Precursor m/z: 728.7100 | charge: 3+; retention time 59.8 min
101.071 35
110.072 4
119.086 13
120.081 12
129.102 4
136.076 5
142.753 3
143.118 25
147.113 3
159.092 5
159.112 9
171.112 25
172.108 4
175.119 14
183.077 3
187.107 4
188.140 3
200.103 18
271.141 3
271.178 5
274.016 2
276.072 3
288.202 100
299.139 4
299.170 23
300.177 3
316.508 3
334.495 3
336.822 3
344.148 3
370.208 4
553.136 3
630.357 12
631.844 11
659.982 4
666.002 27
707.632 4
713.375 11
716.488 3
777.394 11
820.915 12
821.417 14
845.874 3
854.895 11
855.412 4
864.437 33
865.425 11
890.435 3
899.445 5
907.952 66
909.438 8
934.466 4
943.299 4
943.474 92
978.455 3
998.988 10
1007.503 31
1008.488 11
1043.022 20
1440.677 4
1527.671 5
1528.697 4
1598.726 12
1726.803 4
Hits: {"VAQASSSQYFRESILNDIR": "very high"}
Precursor mass error: +5.1 ppm; Share of listed intensity explained: 75%; Measured neutral mass: 2183.108 Da
Explained peaks: immonium Q (101.071) | immonium F (120.081) | immonium Y (136.076) | a2 (143.118) | b2 (171.112) | internal-AQ-CO (172.108) | y1 (175.119) | internal-AQ (200.103) | internal-AQA (271.141) | a3 (271.178) | y2 (288.202) | b3 (299.170) | b4 (370.208) | y5 (630.357) | y10^2 (631.844) | y11^2 (713.375) | y12^2 (777.394) | y13^2 (820.915) | y13^2 M+1 (821.417) | y14^2 (864.437) | y15-NH3^2 (899.445) | y15^2 (907.952) | y16-H2O^2 (934.466) | y16^2 (943.474) | y17-NH3^2 (998.988) | y17^2 (1007.503) | y18^2 (1043.022)

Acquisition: Sample: Homo sapiens. Sample conditions: tag: TAP. Enzyme: trypsin. These are HCD spectra.